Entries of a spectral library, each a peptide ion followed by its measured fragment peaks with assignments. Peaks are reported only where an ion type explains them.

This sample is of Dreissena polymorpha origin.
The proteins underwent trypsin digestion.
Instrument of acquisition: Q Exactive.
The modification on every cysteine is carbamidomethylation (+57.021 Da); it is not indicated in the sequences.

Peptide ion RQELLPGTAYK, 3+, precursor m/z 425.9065
BEGIN PEAKS
	129.102 : 100 y1-H2O+
	414.209 : 97 b3+
	527.293 : 84 b4+
	136.075 : 74 imm. Y
	147.113 : 68 y1+
	130.086 : 52 y1-NH3+
	636.333 : 39 y6+
	318.671 : 25 y6++
	640.378 : 23 b5+
	499.298 : 23 a4+
	102.055 : 22 imm. E
	539.280 : 21 y5+
	612.382 : 21 a5+
	101.071 : 21 imm. Q
	310.175 : 20 y2+
	327.165 : 17 int. PGTA
	386.215 : 16 a3+
	256.130 : 14 int. PGT
	112.087 : 8 imm. R-NH3
END PEAKS
Confidence: secure

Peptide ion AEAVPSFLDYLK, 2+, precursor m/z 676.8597
BEGIN PEAKS
	272.124 : 100 b3+
	201.087 : 95 b2+
	982.524 : 63 y8+
	300.155 : 32 int. EAV
	120.081 : 30 imm. F
	173.092 : 24 a2+
	129.102 : 23 y1-H2O+
	143.118 : 16 int. AV-CO
	560.269 : 16 int. PSFLD
	136.076 : 13 imm. Y
	171.113 : 12 int. AV
	723.332 : 11 int. PSFLDY
	102.055 : 11 imm. E
	147.113 : 11 y1+
	538.284 : 10 y4+
	423.259 : 10 y3+
	235.107 : 10 int. SF
	885.470 : 9 y7+
	491.767 : 8 y8++
	260.196 : 7 y2+
	130.086 : 7 y1-NH3+
	332.159 : 7 int. PSF
	798.439 : 6 y6+
	185.091 : 5 int. PS
	445.246 : 4 int. PSFL
	314.148 : 4 int. PSF-H2O
	167.081 : 4 int. PS-H2O
	1152.630 : 4 y10+
	964.509 : 4 y8-H2O+
END PEAKS
Confidence: secure

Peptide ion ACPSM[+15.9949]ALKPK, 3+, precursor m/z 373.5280
BEGIN PEAKS
	129.102 : 100 y1-H2O+
	84.081 : 67 imm. K-NH3
	86.097 : 67 imm. L/I
	244.166 : 35 y2+
	147.112 : 26 y1+
	130.086 : 16 y1-NH3+
	204.080 : 14 a2+
	232.075 : 13 b2+
	226.156 : 11 y2-H2O+
	133.043 : 10 imm. C(cam)
	444.255 : 10 y8++
	726.447 : 9 y7-CH4SO+
	412.254 : 5 y8-CH4SO++
	790.450 : 5 y7+
	485.343 : 5 y4+
	556.379 : 4 y5+
	104.053 : 4 imm. M
END PEAKS
Confidence: secure

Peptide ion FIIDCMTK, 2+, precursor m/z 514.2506
BEGIN PEAKS
	86.097 : 100 imm. L/I
	120.081 : 99 imm. F
	233.164 : 56 a2+
	767.340 : 25 y6+
	129.102 : 18 y1-H2O+
	84.081 : 17 imm. K-NH3
	654.257 : 13 y5+
	389.147 : 12 int. IDC
	539.230 : 11 y4+
	248.161 : 9 y2+
	261.158 : 8 b2+
	147.113 : 7 y1+
	276.065 : 6 int. DC
	104.053 : 5 imm. M
	74.061 : 4 imm. T
	130.086 : 4 y1-NH3+
	379.201 : 4 y3+
	230.149 : 4 y2-H2O+
	133.043 : 4 imm. C(cam)
	88.040 : 2 imm. D
END PEAKS
Confidence: secure

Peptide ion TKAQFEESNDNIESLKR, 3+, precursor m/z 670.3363
BEGIN PEAKS
	632.375 : 100 y5+
	175.119 : 75 y1+
	503.331 : 55 y4+
	745.458 : 36 y6+
	230.151 : 29 b2+
	859.495 : 26 y7+
	200.103 : 23 int. AQ
	890.435 : 20 y15++
	1175.600 : 19 y10+
	974.525 : 18 y8+
	614.363 : 14 y5-H2O+
	301.187 : 14 b3+
	1264.544 : 14 b11+
	249.123 : 13 int. FE-CO
	842.481 : 11 y7-NH3+
	1088.573 : 8 y9+
	429.247 : 8 b4+
	277.118 : 8 int. FE
	303.213 : 8 y2+
	212.139 : 7 b2-H2O+
	834.398 : 7 b7+
	1304.646 : 7 y11+
	1158.565 : 7 y10-NH3+
	1150.510 : 7 b10+
	921.435 : 6 b8+
	228.134 : 6 int. NI
	347.174 : 5 int. AQF
	316.691 : 5 y5++
END PEAKS
Confidence: secure